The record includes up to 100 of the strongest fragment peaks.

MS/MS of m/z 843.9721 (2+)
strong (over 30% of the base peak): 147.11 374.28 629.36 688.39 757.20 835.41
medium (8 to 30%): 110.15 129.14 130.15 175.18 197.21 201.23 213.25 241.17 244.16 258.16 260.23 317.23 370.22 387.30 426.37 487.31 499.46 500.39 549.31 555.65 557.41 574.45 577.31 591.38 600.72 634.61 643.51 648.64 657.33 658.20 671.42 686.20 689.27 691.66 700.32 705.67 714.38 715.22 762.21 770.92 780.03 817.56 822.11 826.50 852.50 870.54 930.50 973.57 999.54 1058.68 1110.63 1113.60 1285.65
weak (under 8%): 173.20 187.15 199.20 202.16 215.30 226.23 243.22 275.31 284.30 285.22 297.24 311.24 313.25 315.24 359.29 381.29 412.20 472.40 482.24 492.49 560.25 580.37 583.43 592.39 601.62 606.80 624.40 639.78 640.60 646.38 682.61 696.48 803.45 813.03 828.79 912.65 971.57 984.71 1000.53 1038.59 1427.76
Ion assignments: 129.14 y1-H2O, 147.11 y1, 241.17 b2-NH3, 243.22 y2-NH3, 258.16 b2, 260.23 y2, 317.23 y3, 359.29 a3, 370.22 b3-NH3, 374.28 y4, 387.30 b3, 472.40 a4, 482.24 b4-H2O, 487.31 y5, 500.39 b4, 557.41 b9²⁺ or y6-NH3, 574.45 y6, 629.36 b5, 657.33 b11²⁺, 671.42 y7-NH3, 688.39 y7, 689.27 y7 isotope, 714.38 b13²⁺, 770.92 b14²⁺, 817.56 y8, 835.41 p-H2O²⁺, 852.50 b7-H2O, 870.54 b7, 912.65 y9-H2O, 930.50 y9, 971.57 a8, 999.54 b8, 1000.53 b8 isotope, 1058.68 y10, 1113.60 b9, 1427.76 b13
Putative peptide: TRELEKLENSLGGIK
Probability: 0.99
Modified residues: none
Theoretical neutral mass: 1685.9312 Da
Matched intensity: 52%
Backbone bonds with an ion: 13 of 14
Measured neutral mass: 1685.930 Da

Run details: Sample origin: Salmonella phage SPN3US. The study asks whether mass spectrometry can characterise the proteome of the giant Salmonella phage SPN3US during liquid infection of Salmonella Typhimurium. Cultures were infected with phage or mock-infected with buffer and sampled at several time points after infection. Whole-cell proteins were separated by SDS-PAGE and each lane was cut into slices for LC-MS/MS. The sample: material: cells; medium: M9CA medium with glucose. Protein digestion was performed with trypsin. Acquisition instrument: Orbitrap Fusion Lumos. Fragment tolerance: 0.5 m/z.